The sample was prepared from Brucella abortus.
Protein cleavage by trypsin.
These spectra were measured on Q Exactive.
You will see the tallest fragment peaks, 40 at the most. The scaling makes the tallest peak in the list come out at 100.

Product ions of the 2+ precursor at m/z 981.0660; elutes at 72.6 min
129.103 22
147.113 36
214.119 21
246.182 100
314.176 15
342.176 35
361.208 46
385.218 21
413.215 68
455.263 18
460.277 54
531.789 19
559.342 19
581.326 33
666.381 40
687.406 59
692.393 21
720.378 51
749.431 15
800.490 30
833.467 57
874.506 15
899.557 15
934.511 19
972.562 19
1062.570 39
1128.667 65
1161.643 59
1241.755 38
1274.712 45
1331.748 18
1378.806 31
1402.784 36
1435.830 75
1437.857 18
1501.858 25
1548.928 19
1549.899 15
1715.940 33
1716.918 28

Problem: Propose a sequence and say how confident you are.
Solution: AAAAGAIGHITQVIGAVVDVK
Estimated confidence: firm

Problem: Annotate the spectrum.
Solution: 246.182 -> y(2) | 1435.830 -> y(14) | 413.215 -> b(6) | 1128.667 -> y(11) | 687.406 -> y(7) | 1161.643 -> b(13) | 833.467 -> b(10) | 460.277 -> y(4) | 720.378 -> b(9) | 361.208 -> y(3) | 1274.712 -> b(14) | 666.381 -> b(15)^2 | 1062.570 -> b(12) | 1241.755 -> y(12) | 147.113 -> y(1) | 1402.784 -> b(16) | 342.176 -> b(5) | 581.326 -> b(13)^2 | 1715.940 -> b(19) | 1378.806 -> y(13) | 800.490 -> y(8) | 1501.858 -> b(17) | 129.103 -> y(1)-H2O | 385.218 -> a(6) | 214.119 -> b(3) | 934.511 -> b(11) | 1548.928 -> y(15) | 531.789 -> b(12)^2 | 559.342 -> y(5) | 972.562 -> prec-NH3^2 | 1331.748 -> b(15) | 874.506 -> y(18)^2 | 899.557 -> y(9)

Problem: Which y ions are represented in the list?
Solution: y1, y2, y3, y4, y5, y7, y8, y9, y11, y12, y13, y14, y15 and y18.

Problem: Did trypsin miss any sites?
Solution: None present.